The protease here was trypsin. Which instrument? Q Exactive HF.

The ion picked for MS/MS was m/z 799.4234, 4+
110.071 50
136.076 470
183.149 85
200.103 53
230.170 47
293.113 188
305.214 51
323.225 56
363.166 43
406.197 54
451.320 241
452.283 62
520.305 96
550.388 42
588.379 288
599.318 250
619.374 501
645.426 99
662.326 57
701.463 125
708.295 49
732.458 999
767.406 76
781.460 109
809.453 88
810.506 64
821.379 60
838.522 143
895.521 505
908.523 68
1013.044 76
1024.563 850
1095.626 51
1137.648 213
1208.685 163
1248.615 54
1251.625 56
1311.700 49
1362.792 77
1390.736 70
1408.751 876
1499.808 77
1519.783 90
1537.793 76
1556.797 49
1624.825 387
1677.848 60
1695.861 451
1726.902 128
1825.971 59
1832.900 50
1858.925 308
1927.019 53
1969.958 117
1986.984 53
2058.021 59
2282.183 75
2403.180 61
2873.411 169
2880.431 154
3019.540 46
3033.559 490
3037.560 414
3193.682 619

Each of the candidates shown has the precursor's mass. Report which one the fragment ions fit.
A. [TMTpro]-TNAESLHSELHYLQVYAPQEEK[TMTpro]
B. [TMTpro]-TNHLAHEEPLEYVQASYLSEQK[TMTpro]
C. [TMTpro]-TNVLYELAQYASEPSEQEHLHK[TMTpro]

C: [TMTpro]-TNVLYELAQYASEPSEQEHLHK[TMTpro]. Matched ions (b and y): 2 for A, 3 for B and 21 for C.

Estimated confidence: very high
What each peak is:
| m/z | ion |
|---|---|
| 110.071 | imm H |
| 136.076 | imm Y |
| 200.103 | int AQ |
| 293.113 | int YE |
| 305.214 | tag ion |
| 363.166 | int AQY |
| 406.197 | int LYE |
| 451.320 | y1 |
| 520.305 | b2 |
| 588.379 | y2 |
| 619.374 | b3 |
| 701.463 | y3 |
| 708.295 | int PSEQEH |
| 732.458 | b4 |
| 838.522 | y4 |
| 895.521 | b5 |
| 1024.563 | b6 |
| 1095.626 | y6 |
| 1137.648 | b7 |
| 1208.685 | b8 |
| 1311.700 | y8 |
| 1390.736 | y9-18 |
| 1408.751 | y9 |
| 1499.808 | b10 |
| 1519.783 | y10-18 |
| 1537.793 | y10 |
| 1624.825 | y11 |
| 1677.848 | y12-18 |
| 1695.861 | y12 |
| 1858.925 | y13 |
| 1969.958 | y14-17 |
| 1986.984 | y14 |
| 2058.021 | y15 |